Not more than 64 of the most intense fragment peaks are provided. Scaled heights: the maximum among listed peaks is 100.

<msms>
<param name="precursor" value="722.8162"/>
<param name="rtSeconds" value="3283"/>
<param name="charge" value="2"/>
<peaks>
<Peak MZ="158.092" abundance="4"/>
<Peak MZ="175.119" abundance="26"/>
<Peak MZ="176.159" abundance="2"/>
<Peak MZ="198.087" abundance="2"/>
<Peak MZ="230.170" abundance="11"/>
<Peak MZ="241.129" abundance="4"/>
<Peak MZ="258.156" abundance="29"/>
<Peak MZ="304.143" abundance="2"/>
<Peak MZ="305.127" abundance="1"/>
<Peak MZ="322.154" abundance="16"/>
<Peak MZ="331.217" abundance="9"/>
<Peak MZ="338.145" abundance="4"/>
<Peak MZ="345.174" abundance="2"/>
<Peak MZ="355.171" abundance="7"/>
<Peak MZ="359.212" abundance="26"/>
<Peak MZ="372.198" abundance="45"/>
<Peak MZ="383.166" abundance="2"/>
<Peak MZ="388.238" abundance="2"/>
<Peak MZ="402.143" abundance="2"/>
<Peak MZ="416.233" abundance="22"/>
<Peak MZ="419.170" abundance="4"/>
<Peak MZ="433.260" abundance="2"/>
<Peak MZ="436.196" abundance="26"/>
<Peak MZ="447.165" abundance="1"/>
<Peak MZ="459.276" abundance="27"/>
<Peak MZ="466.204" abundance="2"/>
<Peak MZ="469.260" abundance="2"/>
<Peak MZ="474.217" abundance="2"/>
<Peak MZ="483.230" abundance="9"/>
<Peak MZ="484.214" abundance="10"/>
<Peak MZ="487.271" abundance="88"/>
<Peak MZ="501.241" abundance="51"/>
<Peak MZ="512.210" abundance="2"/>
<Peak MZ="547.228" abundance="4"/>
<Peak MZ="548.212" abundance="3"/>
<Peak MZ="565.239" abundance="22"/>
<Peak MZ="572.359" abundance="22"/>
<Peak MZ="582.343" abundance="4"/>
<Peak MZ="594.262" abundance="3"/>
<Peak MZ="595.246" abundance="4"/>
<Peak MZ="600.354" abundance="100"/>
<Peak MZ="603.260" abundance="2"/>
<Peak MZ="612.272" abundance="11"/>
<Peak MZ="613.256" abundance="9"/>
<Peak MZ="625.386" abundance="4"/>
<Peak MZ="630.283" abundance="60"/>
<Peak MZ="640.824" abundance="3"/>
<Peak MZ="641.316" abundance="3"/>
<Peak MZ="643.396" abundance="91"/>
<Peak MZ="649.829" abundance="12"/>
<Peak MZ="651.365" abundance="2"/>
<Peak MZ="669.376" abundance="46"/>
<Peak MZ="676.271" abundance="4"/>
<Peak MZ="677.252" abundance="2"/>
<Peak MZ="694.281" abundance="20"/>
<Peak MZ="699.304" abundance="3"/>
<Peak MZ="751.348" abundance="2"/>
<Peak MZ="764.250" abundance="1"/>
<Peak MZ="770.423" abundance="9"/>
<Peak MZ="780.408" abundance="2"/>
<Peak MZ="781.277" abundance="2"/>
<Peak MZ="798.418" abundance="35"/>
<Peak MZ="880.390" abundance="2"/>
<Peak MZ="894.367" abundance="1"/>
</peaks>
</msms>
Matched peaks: y1+ = 175.119 | y2+ = 322.154 | y3+ = 436.196 | y4+ = 565.239 | y5+ = 694.281 | b1+ = 359.212 | b2+ = 416.233 | b3+ = 487.271 | b4+ = 600.354 | b5+ = 751.348 | b6+ = 880.390 | y1-NH3+ = 158.092 | y2-CH4SO+ = 258.156 | y2-H2O+ = 304.143 | y2-NH3+ = 305.127 | y3-CH4SO+ = 372.198 | y3-NH3+ = 419.170 | y4-CH4SO+ = 501.241 | y4-H2O+ = 547.228 | y4-NH3+ = 548.212 | y5-CH4SO+ = 630.283 | y5-H2O+ = 676.271 | y5-NH3+ = 677.252 | y6-CH4SO+ = 781.277 | b3-H2O+ = 469.260 | b4-H2O+ = 582.343 | a1+ = 331.217 | a2+ = 388.238 | a3+ = 459.276 | a4+ = 572.359 | tag ion = 230.170
Peptide call: (tmt)-EGALC(triox)EENM(ox)R - 0.90
Chemical formula: C52[13C]4H94N15[15N]O24S2
Calculated mass: 1443.6173 Da
Explained intensity: 68%
Stretches of unproven order: none

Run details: Derived from Homo sapiens. Conditions of this sample: material: cells; medium: IMDM with GlutaMAX and 10% fetal bovine serum; extract: pSer/pThr phosphopeptides (Ti4+-IMAC). Proteolytic enzyme: trypsin. Run on Q Exactive Plus, fragmented with HCD.